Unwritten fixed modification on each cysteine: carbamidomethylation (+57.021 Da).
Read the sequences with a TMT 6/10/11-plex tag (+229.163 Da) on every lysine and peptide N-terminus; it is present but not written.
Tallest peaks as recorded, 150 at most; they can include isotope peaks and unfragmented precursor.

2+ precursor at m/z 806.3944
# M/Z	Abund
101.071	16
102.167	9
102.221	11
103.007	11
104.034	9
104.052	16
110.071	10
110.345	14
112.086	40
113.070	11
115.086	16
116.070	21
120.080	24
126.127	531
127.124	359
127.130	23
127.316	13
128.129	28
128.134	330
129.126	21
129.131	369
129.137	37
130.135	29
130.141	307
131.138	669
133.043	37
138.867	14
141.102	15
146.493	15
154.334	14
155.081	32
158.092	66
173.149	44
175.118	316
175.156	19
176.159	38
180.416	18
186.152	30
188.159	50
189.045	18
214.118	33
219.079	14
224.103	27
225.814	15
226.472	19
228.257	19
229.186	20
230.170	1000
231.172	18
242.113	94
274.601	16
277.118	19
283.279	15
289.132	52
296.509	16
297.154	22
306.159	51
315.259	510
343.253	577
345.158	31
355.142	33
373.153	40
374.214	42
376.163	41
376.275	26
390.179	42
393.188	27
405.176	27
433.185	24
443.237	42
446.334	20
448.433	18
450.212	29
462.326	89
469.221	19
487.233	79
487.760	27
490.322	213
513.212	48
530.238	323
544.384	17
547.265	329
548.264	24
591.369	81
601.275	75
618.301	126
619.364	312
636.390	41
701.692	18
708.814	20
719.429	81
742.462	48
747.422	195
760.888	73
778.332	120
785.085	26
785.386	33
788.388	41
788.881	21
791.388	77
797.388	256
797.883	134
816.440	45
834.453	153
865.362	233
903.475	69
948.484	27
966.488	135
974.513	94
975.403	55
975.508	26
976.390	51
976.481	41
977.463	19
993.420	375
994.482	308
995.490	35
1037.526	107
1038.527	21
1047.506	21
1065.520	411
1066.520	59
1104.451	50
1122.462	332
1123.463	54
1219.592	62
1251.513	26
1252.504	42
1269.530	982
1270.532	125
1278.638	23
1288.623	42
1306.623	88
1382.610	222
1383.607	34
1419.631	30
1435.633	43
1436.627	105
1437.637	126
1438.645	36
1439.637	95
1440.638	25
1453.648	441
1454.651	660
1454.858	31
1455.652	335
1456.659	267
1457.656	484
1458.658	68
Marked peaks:
101.071: imm(Q)
104.052: imm(M)
112.086: imm(R-NH3)
120.080: imm(F)
126.127: reporter
127.124: reporter
127.130: reporter
128.129: reporter
128.134: reporter
129.126: reporter
129.131: reporter
129.137: reporter
130.135: reporter
130.141: reporter
131.138: reporter
133.043: imm(C(cam))
155.081: internal PG
158.092: y1-NH3
175.118: y1
219.079: internal SM
224.103: internal PGS-H2O
230.170: intact tag
231.172: intact tag 13C
242.113: internal PGS
277.118: internal FE
289.132: y2-NH3
306.159: y2
315.259: a1
343.253: b1
373.153: internal PGSM
376.163: y3-NH3
393.188: y3
405.176: internal FEQ
433.185: y8(2+)
450.212: y4
462.326: a2
490.322: b2
530.238: y5-NH3
547.265: y5
548.264: y5 13C
591.369: a3
601.275: y6-NH3
618.301: y6
619.364: b3
719.429: a4
747.422: b4
778.332: y7
797.388: p-H2O(2+)
797.883: p-H2O(2+) 13C
816.440: b5-H2O
834.453: b5
865.362: y8
966.488: a6
975.403: y9-H2O
976.390: y9-NH3
976.481: b6-H2O
977.463: b6-NH3
993.420: y9
994.482: b6
995.490: b6 13C
1037.526: a7
1038.527: a7 13C
1047.506: b7-H2O
1065.520: b7
1066.520: b7 13C
1104.451: y10-H2O
1122.462: y10
1123.463: y10 13C
1219.592: b9
1251.513: y11-H2O
1252.504: y11-NH3
1269.530: y11
1270.532: y11 13C
1278.638: a10
1288.623: b10-H2O
1306.623: b10
Top candidate: IFEQSCAPGSMR
Chance of being right: 99%
Molecular formula: C65[13C]4H111N18[15N]O21S2; Monoisotopic mass: 1610.7748 Da; Mass error: -0.3 ppm; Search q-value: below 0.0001; From protein: Serotransferrin (TF, A0ABI7XZV6); Neutral mass: 1610.774 Da; Order taken from the database: none

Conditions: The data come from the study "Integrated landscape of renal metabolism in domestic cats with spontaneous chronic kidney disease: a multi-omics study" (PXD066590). Derived from Felis catus. Sample conditions: material: kidney cortex. Digestion: trypsin. MS/MS acquired on Orbitrap Fusion Lumos.